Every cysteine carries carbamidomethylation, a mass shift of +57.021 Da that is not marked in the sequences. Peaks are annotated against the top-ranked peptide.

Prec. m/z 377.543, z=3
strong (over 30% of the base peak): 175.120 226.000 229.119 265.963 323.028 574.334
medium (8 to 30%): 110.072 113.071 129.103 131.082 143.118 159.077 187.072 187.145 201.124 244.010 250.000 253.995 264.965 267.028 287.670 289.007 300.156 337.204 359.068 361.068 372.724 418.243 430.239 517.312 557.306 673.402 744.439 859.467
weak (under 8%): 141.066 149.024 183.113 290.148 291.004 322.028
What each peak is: 131.08 (a2); 141.07 (b2-H2O); 159.08 (b2); 175.12 (y1); 187.07 (DA internal); 201.12 (LD-CO internal); 229.12 (LD internal); 287.67 (y5²⁺); 290.15 (y2); 300.16 (LDA internal); 337.20 (y6²⁺); 372.72 (y7²⁺); 418.24 (y3); 430.24 (y8²⁺); 517.31 (y4); 557.31 (y5-NH3); 574.33 (y5); 673.40 (y6); 744.44 (y7); 859.47 (y8)
Best candidate: GTLDAVGVKDR
Assignment confidence: almost certain, 99%
Modifications: none; Molecular formula: C47H83N15O17; Calculated monoisotopic mass: 1129.6091 Da; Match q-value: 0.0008; Precursor neutral mass: 1129.607 Da; Residues the ladder does not order: G1-T2

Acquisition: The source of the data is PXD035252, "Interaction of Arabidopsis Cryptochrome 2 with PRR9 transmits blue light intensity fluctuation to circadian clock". Sample species: Arabidopsis thaliana. Recorded for this sample: genotype: PRR9:PRR9-GFP transgenic; material: seedlings; treatment: blue light 40 µmol m-2 s-1; time: 5 h blue light from ZT0 (ZT5); medium: MS medium with 3% sucrose; extract: GFP-Trap immunoprecipitation of PRR9-GFP, on-bead trypsin digest. The peptides result from digestion with trypsin. Acquisition details: instrument Orbitrap Fusion Lumos, fragmentation HCD.